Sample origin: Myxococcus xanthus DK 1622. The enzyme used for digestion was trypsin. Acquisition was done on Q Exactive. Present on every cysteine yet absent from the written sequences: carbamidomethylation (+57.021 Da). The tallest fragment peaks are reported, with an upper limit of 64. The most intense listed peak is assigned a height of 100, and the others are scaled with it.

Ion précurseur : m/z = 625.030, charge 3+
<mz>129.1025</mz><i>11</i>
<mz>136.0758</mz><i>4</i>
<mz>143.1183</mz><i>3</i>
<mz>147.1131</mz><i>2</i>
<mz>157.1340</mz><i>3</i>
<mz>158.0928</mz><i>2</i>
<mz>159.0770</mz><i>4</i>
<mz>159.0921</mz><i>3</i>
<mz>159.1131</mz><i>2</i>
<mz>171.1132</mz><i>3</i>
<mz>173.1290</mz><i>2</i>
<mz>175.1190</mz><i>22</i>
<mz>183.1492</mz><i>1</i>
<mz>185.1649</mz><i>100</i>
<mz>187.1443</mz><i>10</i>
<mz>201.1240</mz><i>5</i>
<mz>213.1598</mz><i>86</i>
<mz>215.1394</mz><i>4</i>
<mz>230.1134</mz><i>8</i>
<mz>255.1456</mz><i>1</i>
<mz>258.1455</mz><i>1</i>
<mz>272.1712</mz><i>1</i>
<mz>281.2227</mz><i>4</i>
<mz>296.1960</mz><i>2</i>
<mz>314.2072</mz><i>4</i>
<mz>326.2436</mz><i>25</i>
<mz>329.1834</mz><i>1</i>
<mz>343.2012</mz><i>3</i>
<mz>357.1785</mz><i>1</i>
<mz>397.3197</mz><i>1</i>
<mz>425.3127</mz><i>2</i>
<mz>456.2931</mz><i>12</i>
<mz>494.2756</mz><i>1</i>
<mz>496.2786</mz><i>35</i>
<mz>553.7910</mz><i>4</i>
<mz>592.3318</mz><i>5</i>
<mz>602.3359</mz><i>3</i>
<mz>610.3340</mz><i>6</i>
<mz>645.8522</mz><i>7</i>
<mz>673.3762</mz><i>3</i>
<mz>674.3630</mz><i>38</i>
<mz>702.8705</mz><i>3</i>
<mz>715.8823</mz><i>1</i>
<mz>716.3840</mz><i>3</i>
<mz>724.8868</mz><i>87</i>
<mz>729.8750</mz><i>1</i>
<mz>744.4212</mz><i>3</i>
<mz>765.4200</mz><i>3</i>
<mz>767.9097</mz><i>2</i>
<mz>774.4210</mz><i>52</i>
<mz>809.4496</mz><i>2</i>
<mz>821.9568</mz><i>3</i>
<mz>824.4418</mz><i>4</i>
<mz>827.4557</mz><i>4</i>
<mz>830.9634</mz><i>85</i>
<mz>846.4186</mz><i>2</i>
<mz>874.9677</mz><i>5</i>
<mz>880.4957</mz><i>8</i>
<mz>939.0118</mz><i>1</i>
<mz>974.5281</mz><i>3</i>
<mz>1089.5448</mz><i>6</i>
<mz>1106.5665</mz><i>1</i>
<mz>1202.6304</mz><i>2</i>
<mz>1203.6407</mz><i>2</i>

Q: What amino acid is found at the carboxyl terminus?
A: The residue is arginine (R).

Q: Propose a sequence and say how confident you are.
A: IVLVTGALDFTMRPLAR
Estimated probability: 99%

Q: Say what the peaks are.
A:
| m/z | ion |
|---|---|
| 158.0928 | y1-NH3+ |
| 159.0770 | TG internal |
| 173.1290 | VT-CO internal |
| 175.1190 | y1+ |
| 185.1649 | a2+ |
| 201.1240 | VT internal |
| 213.1598 | b2+ |
| 230.1134 | TGA internal |
| 258.1455 | VTG internal |
| 296.1960 | LVT-H2O internal |
| 314.2072 | LVT internal |
| 326.2436 | b3+ |
| 329.1834 | VTGA internal |
| 357.1785 | GALD internal |
| 397.3197 | a4+ |
| 425.3127 | b4+ |
| 456.2931 | y4+ |
| 496.2786 | y8++ |
| 553.7910 | y9++ |
| 610.3340 | y10++ |
| 645.8522 | y11++ |
| 674.3630 | y12++ |
| 715.8823 | y13-H2O++ |
| 724.8868 | y13++ |
| 765.4200 | y14-H2O++ |
| 774.4210 | y14++ |
| 821.9568 | y15-H2O++ |
| 827.4557 | y7-NH3+ |
| 830.9634 | y15++ |
| 880.4957 | y16++ |
| 974.5281 | y8-NH3+ |
| 1089.5448 | y9-NH3+ |
| 1106.5665 | y9+ |
| 1202.6304 | y10-NH3+ |
| 1203.6407 | y10-NH3+ M+1 |

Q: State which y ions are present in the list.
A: y1, y4, y8, y9, y10, y11, y12, y13, y14, y15 and y16.

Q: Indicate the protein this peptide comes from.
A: HAD-superfamily subfamily IB hydrolase, TIGR01490 (MXAN_1530, Q1DC41), residues 111 to 127.

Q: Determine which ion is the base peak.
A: Assignment for m/z 185.1649: a2+, i.e. the first 2 residues (IV), charge 1+, minus CO.

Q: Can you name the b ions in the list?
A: b2, b3 and b4.